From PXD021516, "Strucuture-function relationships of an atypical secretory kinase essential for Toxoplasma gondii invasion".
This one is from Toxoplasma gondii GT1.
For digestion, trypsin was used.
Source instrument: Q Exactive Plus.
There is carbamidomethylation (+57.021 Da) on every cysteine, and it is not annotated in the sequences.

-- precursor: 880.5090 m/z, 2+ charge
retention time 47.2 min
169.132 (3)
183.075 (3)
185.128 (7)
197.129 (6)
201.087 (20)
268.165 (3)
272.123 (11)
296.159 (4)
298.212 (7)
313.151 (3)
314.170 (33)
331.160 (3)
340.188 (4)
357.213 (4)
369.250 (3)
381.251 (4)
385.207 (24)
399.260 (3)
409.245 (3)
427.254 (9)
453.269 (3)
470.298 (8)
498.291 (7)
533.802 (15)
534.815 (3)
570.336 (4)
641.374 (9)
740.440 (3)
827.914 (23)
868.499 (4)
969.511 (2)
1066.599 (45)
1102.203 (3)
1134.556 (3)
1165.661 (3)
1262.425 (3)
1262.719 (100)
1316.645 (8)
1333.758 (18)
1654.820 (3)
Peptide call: EALLAPVPTGAVAGPLAGR 0.99
Formula: C79H134N22O23
Monoisotopic mass: 1758.9992 Da
Precursor error: +2.4 ppm
Intensity explained: 76%
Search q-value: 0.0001
Neutral mass: 1759.003 Da
Stretches of unproven order: E1-A2, P8-T9, G10-A11, G14-R19
Ions assigned:
570.336	y6
641.374	y7
740.440	y8
868.499	y10
1066.599	y12
533.802	y12++
1165.661	y13
1262.719	y14
1333.758	y15
201.087	b2
314.170	b3
427.254	b4
498.291	b5
183.075	b2-H2O
296.159	b3-H2O
409.245	b4-H2O
399.260	a4
470.298	a5
169.132	int(PV-CO)
185.128	int(AL)
197.129	int(PV)
268.165	int(APV)
298.212	int(ALL)
369.250	int(ALLA)
381.251	int(LAPV)